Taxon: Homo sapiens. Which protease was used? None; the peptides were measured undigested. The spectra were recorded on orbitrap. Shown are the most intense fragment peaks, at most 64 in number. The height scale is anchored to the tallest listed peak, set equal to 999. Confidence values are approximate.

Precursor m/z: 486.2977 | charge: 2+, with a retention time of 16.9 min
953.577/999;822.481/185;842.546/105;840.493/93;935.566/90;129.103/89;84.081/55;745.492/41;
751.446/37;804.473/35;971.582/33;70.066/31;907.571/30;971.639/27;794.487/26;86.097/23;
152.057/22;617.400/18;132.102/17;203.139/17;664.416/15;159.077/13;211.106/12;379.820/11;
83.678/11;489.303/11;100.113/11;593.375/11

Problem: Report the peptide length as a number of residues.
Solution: 9 residues in total.

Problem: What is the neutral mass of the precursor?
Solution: Evaluating 2 × (m/z − 1.00728) gives 970.581 Da.

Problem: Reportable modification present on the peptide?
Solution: Negative.

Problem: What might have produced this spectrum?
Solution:
  EPKKKASAL | 99%

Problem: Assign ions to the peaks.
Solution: 132.102 = y1; 203.139 = y2; 489.303 = y5; 617.400 = y6; 745.492 = y7; 842.546 = y8; 840.493 = b8; 593.375 = b5-H2O; 664.416 = b6-H2O; 751.446 = b7-H2O; 822.481 = b8-H2O; 971.582 = precursor; 70.066 = imm. P; 84.081 = imm. K-NH3; 86.097 = imm. L/I

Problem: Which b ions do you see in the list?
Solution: b8.

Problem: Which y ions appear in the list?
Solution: y1, y2, y5, y6, y7 and y8.

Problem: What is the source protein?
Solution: Centrosomal protein of 164 kDa (CEP164, Q9UPV0), residues 367 to 375.

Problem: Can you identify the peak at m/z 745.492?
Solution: m/z: 745.492 | Ion: y7 | Description: the last 7 residues (KKKASAL), charge 1+